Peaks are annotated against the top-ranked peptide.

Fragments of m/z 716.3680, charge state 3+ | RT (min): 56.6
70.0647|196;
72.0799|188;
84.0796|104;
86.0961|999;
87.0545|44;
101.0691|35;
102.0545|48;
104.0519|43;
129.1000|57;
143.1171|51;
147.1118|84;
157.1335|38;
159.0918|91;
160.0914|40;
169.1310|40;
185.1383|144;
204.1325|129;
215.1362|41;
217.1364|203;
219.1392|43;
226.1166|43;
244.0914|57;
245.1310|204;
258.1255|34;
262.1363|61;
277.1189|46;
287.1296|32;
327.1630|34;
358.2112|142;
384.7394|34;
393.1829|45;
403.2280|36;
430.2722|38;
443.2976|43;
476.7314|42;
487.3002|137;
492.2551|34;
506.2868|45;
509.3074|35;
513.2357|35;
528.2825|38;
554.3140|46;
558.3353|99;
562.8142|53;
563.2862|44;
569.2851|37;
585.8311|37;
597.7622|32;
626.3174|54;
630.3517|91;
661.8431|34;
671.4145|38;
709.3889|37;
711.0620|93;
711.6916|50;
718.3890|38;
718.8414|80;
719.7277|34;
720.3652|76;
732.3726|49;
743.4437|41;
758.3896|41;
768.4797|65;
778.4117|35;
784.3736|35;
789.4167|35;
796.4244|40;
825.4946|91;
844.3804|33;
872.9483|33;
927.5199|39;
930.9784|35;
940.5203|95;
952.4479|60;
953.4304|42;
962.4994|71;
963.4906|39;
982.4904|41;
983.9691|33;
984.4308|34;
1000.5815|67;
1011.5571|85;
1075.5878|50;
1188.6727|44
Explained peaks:
430.2722  y4
487.3002  y5
558.3353  y6
671.4145  y7
768.4797  y8
384.7394  y8²⁺
825.4946  y9
940.5203  y10
1011.5571  y11
506.2868  y11²⁺
562.8142  y12²⁺
277.1189  b2
952.4479  b8
554.3140  y12-NH3²⁺
102.0545  a1
244.0914  int ADG
70.0647  Imm-P
72.0799  Imm-V
86.0961  Imm-L/I
87.0545  Imm-N
What it could be:
1) EFLENYGVAIADGPLAGLAAR [almost certain]
Elemental formula: C97H151N25O30 | Monoisotopic mass: 2146.1059 Da | Precursor error: -11.0 ppm | Share of listed intensity explained: 41% | Bond coverage: 11 of 20 | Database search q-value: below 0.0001 | Source protein: Thiol peroxidase (tpx, Q88GY0) | Species: Pseudomonas putida

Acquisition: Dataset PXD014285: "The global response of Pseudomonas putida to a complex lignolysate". Organism of origin: Pseudomonas putida KT2440. Digestion was done with trypsin. The measurements were made on 6550 iFunnel Q-TOF LC/MS.